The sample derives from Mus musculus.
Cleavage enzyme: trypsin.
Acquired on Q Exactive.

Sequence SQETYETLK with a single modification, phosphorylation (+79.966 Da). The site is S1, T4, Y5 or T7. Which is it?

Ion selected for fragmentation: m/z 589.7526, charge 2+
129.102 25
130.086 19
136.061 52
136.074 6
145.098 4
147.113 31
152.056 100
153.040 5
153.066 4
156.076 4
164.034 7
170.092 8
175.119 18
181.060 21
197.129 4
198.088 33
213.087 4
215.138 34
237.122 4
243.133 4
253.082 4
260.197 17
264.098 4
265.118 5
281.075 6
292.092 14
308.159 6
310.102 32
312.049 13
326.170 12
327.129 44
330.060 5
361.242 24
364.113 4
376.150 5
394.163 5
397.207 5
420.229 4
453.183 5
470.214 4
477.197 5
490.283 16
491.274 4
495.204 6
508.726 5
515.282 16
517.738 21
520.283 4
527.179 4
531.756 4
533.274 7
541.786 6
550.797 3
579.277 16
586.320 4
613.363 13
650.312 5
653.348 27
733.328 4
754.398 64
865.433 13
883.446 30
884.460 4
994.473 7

Take y6 at 754.398 and y7 at 883.446: this evidence fits S1 and not T4. Supporting ion data: y5 at 653.348, y6 at 754.398 and y7 at 883.446. Fit: S1, not Y5. For y5 at 653.348, y6 at 754.398 and y7 at 883.446, S1 gives a match and placement on T7 gives none. The answer is S1, corresponding to S(+79.97)QETYETLK.

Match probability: 99%
Interpreted peaks: y1-H2O = 129.102 | y1-NH3 = 130.086 | Y immonium = 136.074 | y1 = 147.113 | b2-H3PO4 = 198.088 | y2 = 260.197 | b3-H3PO4 = 327.129 | y3 = 361.242 | int. ETY-H2O = 376.150 | int. ETY = 394.163 | y4 = 490.283 | int. TYET = 495.204 | y5 = 653.348 | y6 = 754.398 | y7-H2O = 865.433 | y7 = 883.446 | y8-NH3 = 994.473